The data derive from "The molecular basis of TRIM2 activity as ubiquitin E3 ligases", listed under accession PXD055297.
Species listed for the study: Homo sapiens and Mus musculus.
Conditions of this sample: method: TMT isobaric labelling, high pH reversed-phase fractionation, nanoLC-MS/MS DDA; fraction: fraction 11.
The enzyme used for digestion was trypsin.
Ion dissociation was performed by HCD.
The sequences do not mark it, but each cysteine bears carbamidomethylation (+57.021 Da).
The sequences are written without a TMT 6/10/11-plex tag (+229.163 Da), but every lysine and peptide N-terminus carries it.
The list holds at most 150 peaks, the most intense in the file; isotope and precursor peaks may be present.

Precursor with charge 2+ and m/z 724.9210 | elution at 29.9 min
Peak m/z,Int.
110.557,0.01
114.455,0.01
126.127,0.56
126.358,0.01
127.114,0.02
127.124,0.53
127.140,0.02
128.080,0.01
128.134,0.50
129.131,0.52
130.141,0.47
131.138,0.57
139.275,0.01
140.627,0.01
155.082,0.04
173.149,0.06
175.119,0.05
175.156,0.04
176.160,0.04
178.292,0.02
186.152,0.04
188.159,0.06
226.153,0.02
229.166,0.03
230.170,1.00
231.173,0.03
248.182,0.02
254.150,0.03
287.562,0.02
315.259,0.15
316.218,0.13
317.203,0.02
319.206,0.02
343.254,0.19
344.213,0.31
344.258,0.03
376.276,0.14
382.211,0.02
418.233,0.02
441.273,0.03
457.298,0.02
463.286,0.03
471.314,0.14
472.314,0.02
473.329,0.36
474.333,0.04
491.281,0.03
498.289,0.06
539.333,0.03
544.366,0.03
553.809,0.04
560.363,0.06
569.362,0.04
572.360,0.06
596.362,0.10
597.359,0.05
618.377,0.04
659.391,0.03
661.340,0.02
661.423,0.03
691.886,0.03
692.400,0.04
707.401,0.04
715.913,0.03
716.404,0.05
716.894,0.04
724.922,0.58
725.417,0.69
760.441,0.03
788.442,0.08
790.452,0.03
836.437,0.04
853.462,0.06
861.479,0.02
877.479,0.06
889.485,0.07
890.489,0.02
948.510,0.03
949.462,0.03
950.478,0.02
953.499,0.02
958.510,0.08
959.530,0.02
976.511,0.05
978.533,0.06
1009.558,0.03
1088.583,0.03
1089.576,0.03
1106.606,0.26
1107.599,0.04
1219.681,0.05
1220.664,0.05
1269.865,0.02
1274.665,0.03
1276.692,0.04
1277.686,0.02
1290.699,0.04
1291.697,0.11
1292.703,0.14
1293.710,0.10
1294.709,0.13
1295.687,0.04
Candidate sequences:
- IQTSETSPK (prob. 0.99)
Chemical formula: C57[13C]8H111N13[15N]2O21; Bonds covered: 8 of 8; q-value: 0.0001; Measured neutral mass: 1447.827 Da; Order not shown by the fragments: none
Peak assignments: 230.170 -> intact tag; 725.417 -> precursor++ M+1; 724.922 -> precursor++; 131.138 -> reporter ion; 126.127 -> reporter ion; 127.124 -> reporter ion; 129.131 -> reporter ion; 128.134 -> reporter ion; 130.141 -> reporter ion; 473.329 -> y_2; 343.254 -> b_1; 315.259 -> a_1; 376.276 -> y_1; 471.314 -> b_2; 958.510 -> b_7-H2O; 788.442 -> b_5; 889.485 -> b_6; 877.479 -> y_6; 978.533 -> y_7; 560.363 -> y_3; 572.360 -> b_3; 716.404 -> precursor-NH3++; 976.511 -> b_7; 474.333 -> y_2 M+1; 760.441 -> a_5; 715.913 -> precursor-H2O++; 544.366 -> a_3; 231.173 -> intact tag M+1; 344.258 -> b_1 M+1; 790.452 -> y_5; 1089.576 -> y_8-NH3; 1088.583 -> y_8-H2O; 659.391 -> b_4; 472.314 -> b_2 M+1; 127.140 -> reporter ion; 890.489 -> b_6 M+1